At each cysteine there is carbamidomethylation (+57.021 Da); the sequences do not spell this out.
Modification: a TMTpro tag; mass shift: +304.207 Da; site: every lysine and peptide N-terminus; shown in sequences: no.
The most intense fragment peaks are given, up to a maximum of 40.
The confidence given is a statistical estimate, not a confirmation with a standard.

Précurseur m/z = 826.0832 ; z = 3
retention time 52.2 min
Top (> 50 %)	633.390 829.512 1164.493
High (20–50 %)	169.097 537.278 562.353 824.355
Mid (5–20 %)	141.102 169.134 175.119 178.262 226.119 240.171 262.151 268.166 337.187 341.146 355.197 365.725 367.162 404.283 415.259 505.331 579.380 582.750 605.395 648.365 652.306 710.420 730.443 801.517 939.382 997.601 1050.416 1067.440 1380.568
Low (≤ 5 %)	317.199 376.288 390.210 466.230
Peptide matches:
1. VTGAPVPAVSEPQDGDDFQSR, confident
Modified residues: only the fixed ones; Chemical formula: C100[13C]7H167N27[15N]2O38; Explained intensity: 87%; Bonds covered: 17 of 20; Taxon: Mus musculus; Order not shown by the fragments: P7-A8, S10-E11, G15-D16
Explained peaks:
mz,ion
141.10,internal-AP-CO
169.10,internal-AP
175.12,y1
226.12,internal-PQ
262.15,y2
268.17,internal-APV
341.15,internal-PQD
355.20,internal-PAVS
376.29,a1
390.21,y3
404.28,b1
505.33,b2
537.28,y4
562.35,b3
582.75,y10^2
605.40,a4
633.39,b4
652.31,y5
730.44,b5
801.52,a6
824.36,y7
829.51,b6
939.38,y8
997.60,b8
1050.42,y9-NH3
1067.44,y9
1164.49,y10
1380.57,y12

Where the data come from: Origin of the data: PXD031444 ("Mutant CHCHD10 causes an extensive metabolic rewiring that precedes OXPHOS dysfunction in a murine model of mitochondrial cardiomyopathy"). Source organism: Mus musculus. Sample conditions: material: heart. Protein cleavage by trypsin. MS2 spectra: HCD, acquired on Orbitrap Fusion Lumos.